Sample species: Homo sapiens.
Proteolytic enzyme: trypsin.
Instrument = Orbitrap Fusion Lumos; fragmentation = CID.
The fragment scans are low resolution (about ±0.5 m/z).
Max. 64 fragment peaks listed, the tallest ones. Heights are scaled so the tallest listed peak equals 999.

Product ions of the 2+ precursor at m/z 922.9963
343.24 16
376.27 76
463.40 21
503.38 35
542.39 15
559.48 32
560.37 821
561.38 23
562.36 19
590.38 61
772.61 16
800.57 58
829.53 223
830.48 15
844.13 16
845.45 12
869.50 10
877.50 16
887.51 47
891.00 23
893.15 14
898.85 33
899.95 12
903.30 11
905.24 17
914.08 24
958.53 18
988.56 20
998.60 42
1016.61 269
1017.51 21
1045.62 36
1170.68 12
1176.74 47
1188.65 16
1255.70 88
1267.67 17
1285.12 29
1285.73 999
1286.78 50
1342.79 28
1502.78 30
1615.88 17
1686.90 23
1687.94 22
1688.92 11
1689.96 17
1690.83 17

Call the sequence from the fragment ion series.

The 2+ precursor at m/z 922.9963 corresponds to a neutral mass of 1843.978 Da.

y ions: C-terminus first, starting mass water plus a proton (19.018):
y1 376.27: +357.25 = K(+229.16)
y2 463.40: +87.13 = S
y3 560.37: +96.97 = P
y ion 829.53: +269.16 = possibly L/I + R
y ion 1045.62: +216.09 = possibly D + T, or E + S
y ion 1255.70: +210.08 = possibly L/I + P
y ion 1342.79: +87.09 = S
y ion 1502.78: +159.99 = C(+57.02)
Gap between the last y ion and the whole peptide (MH+): 342.21 = L/I with the terminal +229.16

We read the b series from the N-terminus, starting from a proton (1.007):
b2 503.38: +502.37 = possibly C(+57.02) + L/I, or S + W, after taking off the terminal +229.16
b3 590.38: +87.00 = S
b5 800.57: +210.19 = possibly L/I + P
b6 887.51: +86.94 = S
b7 1016.61: +129.10 = E
b9 1170.68: +154.07 = possibly G + P
b10 1285.73: +115.05 = D
Interval from the last b ion to the full peptide (MH+ less H2O): 541.24 = a gap (residues unknown)

So far the sequence reads (+229.16)-LC(+57.02)S[gap 210.19]SE[gap 154.07]DPSK(+229.16), with masses in place of the unread parts. Mass does not tell L from I, so L stands for either.

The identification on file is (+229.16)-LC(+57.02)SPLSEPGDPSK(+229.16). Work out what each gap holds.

PL accounts for the 210.19 gap (calc. 210.137).
PG accounts for the 154.07 gap (calc. 154.074).
The peptide's calculated mass is 1843.976 Da.

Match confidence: 99%
Ions assigned: y1 = 376.27, y2 = 463.40, b2 = 503.38, y3 = 560.37, y3 isotope = 561.38, b3 = 590.38, b5 = 800.57, y6 = 829.53, y6 isotope = 830.48, b6-H2O = 869.50, b6 = 887.51, precursor-H2O 2+ = 914.08, b7-H2O = 998.60, b7 = 1016.61, b7 isotope = 1017.51, y8 = 1045.62, b9 = 1170.68, y10 = 1255.70, b10-H2O = 1267.67, b10 = 1285.73, b10 isotope = 1286.78, y11 = 1342.79, y12 = 1502.78